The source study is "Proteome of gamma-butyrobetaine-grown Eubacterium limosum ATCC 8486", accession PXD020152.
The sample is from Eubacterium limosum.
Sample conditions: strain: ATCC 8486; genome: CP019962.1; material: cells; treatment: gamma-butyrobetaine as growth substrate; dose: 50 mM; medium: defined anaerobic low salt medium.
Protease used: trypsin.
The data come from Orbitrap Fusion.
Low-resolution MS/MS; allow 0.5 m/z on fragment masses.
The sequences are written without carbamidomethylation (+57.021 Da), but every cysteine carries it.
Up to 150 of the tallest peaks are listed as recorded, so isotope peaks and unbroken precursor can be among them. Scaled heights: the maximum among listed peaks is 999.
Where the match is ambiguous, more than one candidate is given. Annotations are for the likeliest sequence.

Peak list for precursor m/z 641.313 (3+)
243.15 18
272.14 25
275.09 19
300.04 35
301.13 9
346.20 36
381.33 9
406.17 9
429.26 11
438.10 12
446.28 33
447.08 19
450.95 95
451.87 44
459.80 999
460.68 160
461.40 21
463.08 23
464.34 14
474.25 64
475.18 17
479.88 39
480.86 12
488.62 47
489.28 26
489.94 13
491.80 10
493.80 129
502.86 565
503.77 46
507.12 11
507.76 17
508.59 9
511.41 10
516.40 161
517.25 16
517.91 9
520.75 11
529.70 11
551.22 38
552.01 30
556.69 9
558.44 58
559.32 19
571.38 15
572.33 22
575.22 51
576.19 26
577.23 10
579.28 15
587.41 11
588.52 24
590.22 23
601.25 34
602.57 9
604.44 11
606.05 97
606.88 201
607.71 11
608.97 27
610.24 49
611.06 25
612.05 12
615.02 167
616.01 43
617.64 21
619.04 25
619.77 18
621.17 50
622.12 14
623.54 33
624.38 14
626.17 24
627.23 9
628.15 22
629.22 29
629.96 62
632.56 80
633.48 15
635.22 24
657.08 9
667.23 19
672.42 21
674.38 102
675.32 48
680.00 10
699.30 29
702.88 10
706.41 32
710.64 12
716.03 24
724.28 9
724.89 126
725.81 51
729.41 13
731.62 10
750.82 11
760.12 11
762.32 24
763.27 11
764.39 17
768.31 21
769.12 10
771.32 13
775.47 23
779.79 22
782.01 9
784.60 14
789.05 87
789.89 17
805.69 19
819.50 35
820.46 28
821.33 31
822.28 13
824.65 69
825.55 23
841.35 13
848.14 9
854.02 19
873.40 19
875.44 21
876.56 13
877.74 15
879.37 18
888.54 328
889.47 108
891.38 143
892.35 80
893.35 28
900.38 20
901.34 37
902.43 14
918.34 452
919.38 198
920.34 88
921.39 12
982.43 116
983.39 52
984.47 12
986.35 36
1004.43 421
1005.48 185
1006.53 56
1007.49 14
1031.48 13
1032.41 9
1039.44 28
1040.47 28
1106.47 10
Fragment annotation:
y_3: 346.20
y_8(2+): 459.80
y_4: 474.25
y_4 13C: 475.18
b_8-18(2+): 493.80
b_8(2+): 502.86
y_9(2+): 516.40
b_9(2+): 551.22
y_5: 575.22
y_5 13C: 576.19
b_11(2+): 674.38
b_12(2+): 724.89
b_13(2+): 789.05
y_7: 821.33
y_7 13C: 822.28
b_15(2+): 888.54
b_7: 891.38
b_7 13C: 892.35
y_8: 918.34
y_8 13C: 919.38
b_8: 1004.43
b_8 13C: 1005.48
Match: ERIESFELPDMTQAQK, almost certain, 99%
PTMs: none | Monoisotopic mass: 1920.9251 Da | Bond coverage: 7 of 15 | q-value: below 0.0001 | Residues the ladder does not order: E1-E7, D10-M11, A14-Q15